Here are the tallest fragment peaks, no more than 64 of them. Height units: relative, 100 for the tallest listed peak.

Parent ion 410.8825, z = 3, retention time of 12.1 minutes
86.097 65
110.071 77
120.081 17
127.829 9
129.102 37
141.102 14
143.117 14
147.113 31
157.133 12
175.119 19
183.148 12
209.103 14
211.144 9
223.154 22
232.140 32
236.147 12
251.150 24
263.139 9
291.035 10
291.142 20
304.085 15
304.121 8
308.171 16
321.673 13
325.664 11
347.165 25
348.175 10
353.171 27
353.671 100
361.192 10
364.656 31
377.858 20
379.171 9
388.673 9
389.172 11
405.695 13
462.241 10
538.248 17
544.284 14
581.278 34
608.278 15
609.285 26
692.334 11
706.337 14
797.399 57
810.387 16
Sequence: VAHLTQPHN(deam)GR
Confidence: 99%
Competing matches: none
Calculated monoisotopic mass: 1229.6265 Da; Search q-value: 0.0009
Identified fragments:
  86.10 Imm-L/I
  110.07 Imm-H
  143.12 a2
  175.12 y1
  232.14 y2
  291.14 y5^2+
  308.17 b3
  347.17 y3
  377.86 y10^3+
  405.70 y7^2+
  462.24 y8^2+
  581.28 y5
  810.39 y7

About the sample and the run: Sample origin: Maribacter sp. MAR_2009_72. Digestion enzyme: trypsin. MS instrument: Q Exactive HF | fragmentation: HCD.